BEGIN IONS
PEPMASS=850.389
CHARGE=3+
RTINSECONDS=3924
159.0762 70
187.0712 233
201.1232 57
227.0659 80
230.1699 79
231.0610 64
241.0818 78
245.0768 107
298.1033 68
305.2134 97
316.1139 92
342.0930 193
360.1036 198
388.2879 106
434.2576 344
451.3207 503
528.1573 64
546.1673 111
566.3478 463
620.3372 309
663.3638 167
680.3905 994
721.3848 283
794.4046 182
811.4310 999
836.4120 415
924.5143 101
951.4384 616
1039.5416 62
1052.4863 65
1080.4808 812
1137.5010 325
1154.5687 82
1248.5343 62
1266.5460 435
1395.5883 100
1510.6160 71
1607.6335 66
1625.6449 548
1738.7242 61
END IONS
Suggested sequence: [TMTpro]-EWTDDEGEEDDIMNDK[TMTpro] (0.99)
PTMs: a TMTpro tag on the N-terminus and a TMTpro tag on K16
Formula: C94[13C]14H163N21[15N]4O43S
Intensity explained: 95%
Cleavages seen: 15 of 15
Protein: Testican-3 (Spock3, Q8BKV0)
Protein positions: 397-412
Species: Mus musculus
Measured neutral mass: 2548.145 Da
Order taken from the database: none
Interpreted peaks: {"y(1)": 451.32, "y(2)": 566.35, "y(3)": 680.39, "y(4)": 811.43, "y(5)": 924.51, "y(6)": 1039.54, "y(7)": 1154.57, "b(1)": 434.26, "b(2)": 620.34, "b(3)": 721.38, "b(4)": 836.41, "b(5)": 951.44, "b(6)": 1080.48, "b(7)": 1137.50, "b(8)": 1266.55, "b(9)": 1395.59, "b(10)": 1510.62, "b(11)": 1625.64, "b(12)": 1738.72, "y(3)-NH3": 663.36, "y(4)-NH3": 794.40, "b(8)-H2O": 1248.53, "b(11)-H2O": 1607.63, "a(6)": 1052.49, "EG-CO internal": 159.08, "EG internal": 187.07, "DE-H2O internal": 227.07, "DD internal": 231.06, "DE internal": 245.08, "EGE-H2O internal": 298.10, "EGE internal": 316.11, "DDE-H2O internal": 342.09, "DDE internal": 360.10, "tag ion": 305.21}

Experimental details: The sample was obtained from Mus musculus. Proteolysis was carried out with trypsin. The fragmentation method was HCD.